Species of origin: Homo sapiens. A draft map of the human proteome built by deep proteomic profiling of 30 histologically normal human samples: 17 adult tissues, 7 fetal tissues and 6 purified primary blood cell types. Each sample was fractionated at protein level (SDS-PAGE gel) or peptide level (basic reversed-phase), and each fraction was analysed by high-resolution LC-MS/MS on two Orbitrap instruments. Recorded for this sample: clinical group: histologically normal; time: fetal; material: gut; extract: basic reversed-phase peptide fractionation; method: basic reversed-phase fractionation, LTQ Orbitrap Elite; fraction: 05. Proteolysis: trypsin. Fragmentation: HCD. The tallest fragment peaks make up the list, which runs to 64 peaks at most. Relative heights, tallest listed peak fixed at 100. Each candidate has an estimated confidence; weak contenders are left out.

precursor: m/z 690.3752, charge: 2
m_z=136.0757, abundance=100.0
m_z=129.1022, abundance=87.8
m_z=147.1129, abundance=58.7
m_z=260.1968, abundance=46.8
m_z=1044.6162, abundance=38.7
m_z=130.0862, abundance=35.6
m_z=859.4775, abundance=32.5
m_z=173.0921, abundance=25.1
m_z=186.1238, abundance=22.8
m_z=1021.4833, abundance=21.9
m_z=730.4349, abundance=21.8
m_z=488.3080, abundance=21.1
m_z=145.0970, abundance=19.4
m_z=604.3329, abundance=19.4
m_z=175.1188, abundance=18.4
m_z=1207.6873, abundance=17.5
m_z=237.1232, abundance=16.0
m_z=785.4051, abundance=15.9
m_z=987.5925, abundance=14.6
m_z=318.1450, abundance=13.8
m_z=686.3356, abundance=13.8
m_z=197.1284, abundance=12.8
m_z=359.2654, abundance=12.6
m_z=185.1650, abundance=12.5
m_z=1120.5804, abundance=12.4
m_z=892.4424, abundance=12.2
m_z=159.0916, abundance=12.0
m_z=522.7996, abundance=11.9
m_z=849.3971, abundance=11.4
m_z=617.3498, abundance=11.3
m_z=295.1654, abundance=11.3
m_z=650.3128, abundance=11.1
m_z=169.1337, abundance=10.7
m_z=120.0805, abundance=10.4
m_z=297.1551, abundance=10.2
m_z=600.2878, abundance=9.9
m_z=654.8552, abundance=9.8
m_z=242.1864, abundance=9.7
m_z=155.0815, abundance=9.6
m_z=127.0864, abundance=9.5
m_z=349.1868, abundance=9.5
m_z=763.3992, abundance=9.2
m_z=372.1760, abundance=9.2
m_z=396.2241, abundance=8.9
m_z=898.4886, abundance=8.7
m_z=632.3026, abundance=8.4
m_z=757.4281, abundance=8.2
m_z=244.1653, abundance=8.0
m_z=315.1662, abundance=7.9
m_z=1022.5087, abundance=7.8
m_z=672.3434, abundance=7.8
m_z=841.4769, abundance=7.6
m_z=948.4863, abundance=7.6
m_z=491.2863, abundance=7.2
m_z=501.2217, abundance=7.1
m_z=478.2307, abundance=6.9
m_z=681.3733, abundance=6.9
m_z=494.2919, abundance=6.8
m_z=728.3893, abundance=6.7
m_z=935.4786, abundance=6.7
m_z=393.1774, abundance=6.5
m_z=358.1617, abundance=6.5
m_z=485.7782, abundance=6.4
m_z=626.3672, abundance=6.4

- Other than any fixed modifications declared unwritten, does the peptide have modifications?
  None to report.

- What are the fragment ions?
  147.1129,y1
260.1968,y2
359.2654,y3
488.3080,y4
617.3498,y5
730.4349,y6
859.4775,y7
494.2919,y8^2+
522.7996,y9^2+
604.3329,y10^2+
654.8552,y11^2+
173.0921,b2
393.1774,b4
650.3128,b6
763.3992,b7
892.4424,b8
1021.4833,b9
129.1022,y1-18
130.0862,y1-17
242.1864,y2-18
485.7782,y8-17^2+
155.0815,b2-18
318.1450,b3-18
632.3026,b6-18
145.0970,a2
681.3733,p-18^2+
186.1238,int(GK)
297.1551,int(GKE-18)
315.1662,int(GKE)
349.1868,int(YGK)
358.1617,int(EEV)
372.1760,int(ELE)
478.2307,int(YGKE)
501.2217,int(ELEE)
136.0757,Imm-Y

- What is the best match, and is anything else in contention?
  ATYGKELEEVLK
Chance of being right: 99%
Lower-ranked matches: n/a

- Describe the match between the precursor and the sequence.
  The error is +1.1 ppm relative to the theoretical m/z of 690.3745.

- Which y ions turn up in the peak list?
  y1, y2, y3, y4, y5, y6, y7, y8, y9, y10 and y11.

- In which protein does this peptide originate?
  Annexin A13 (ANXA13, P27216), residues 58 to 69.

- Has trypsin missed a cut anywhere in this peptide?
  1 (after K5).